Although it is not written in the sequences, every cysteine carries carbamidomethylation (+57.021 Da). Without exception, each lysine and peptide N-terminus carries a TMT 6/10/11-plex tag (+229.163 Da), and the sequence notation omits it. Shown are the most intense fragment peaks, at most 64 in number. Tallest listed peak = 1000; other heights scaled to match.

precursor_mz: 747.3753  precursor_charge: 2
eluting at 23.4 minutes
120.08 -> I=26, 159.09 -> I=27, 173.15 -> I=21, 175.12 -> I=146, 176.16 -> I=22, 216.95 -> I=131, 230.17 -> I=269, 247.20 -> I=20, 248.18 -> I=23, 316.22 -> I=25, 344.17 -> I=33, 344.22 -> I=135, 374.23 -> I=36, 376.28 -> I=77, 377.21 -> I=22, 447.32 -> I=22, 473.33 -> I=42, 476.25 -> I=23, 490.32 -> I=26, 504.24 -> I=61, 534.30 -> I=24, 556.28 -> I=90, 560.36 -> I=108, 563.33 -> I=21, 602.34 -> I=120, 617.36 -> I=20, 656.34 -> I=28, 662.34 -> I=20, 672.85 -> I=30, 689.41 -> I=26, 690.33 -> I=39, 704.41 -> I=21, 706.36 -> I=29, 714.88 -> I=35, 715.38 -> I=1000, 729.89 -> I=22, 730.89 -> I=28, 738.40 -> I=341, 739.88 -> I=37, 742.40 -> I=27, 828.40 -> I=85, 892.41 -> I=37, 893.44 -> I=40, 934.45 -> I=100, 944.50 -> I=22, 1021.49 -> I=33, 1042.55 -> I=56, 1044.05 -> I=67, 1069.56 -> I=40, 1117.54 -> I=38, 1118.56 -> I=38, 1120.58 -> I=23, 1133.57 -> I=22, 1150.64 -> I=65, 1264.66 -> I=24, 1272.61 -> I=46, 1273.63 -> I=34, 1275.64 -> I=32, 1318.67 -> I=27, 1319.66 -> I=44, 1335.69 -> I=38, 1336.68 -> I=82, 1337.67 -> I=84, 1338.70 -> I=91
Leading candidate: M[Oxidation]GQQSDIQWR (probable)
PTMs: oxidation on M1; Precursor error: +4.3 ppm; Precursor neutral mass: 1492.736 Da; Order not shown by the fragments: G2-D6, I7-W9
Fragment matches:
120.08 -> I=26 "none", 159.09 -> I=27 "W immonium", 173.15 -> I=21 "none", 175.12 -> I=146 "y1", 176.16 -> I=22 "none", 216.95 -> I=131 "none", 230.17 -> I=269 "intact tag", 247.20 -> I=20 "none", 248.18 -> I=23 "none", 316.22 -> I=25 "none", 344.17 -> I=33 "y2-NH3", 344.22 -> I=135 "none", 374.23 -> I=36 "none", 376.28 -> I=77 "none", 377.21 -> I=22 "b1", 447.32 -> I=22 "none", 473.33 -> I=42 "none", 476.25 -> I=23 "none", 490.32 -> I=26 "none", 504.24 -> I=61 "none", 534.30 -> I=24 "a3", 556.28 -> I=90 "none", 560.36 -> I=108 "none", 563.33 -> I=21 "none", 602.34 -> I=120 "y4", 617.36 -> I=20 "none", 656.34 -> I=28 "none", 662.34 -> I=20 "none", 672.85 -> I=30 "none", 689.41 -> I=26 "none", 690.33 -> I=39 "none", 704.41 -> I=21 "none", 706.36 -> I=29 "none", 714.88 -> I=35 "none", 715.38 -> I=1000 "precursor-CH4SO++", 729.89 -> I=22 "none", 730.89 -> I=28 "none", 738.40 -> I=341 "none", 739.88 -> I=37 "none", 742.40 -> I=27 "none", 828.40 -> I=85 "b6-CH4SO", 892.41 -> I=37 "b6", 893.44 -> I=40 "none", 934.45 -> I=100 "none", 944.50 -> I=22 "none", 1021.49 -> I=33 "none", 1042.55 -> I=56 "none", 1044.05 -> I=67 "none", 1069.56 -> I=40 "none", 1117.54 -> I=38 "y9", 1118.56 -> I=38 "none", 1120.58 -> I=23 "none", 1133.57 -> I=22 "none", 1150.64 -> I=65 "none", 1264.66 -> I=24 "none", 1272.61 -> I=46 "none", 1273.63 -> I=34 "none", 1275.64 -> I=32 "none", 1318.67 -> I=27 "none", 1319.66 -> I=44 "none", 1335.69 -> I=38 "none", 1336.68 -> I=82 "none", 1337.67 -> I=84 "none", 1338.70 -> I=91 "none"

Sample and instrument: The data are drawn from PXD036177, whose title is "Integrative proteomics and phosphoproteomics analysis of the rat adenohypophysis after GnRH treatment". Derived from Rattus norvegicus. For digestion, trypsin was used. The mass spectrometer used was Q Exactive HF, with HCD as the fragmentation method.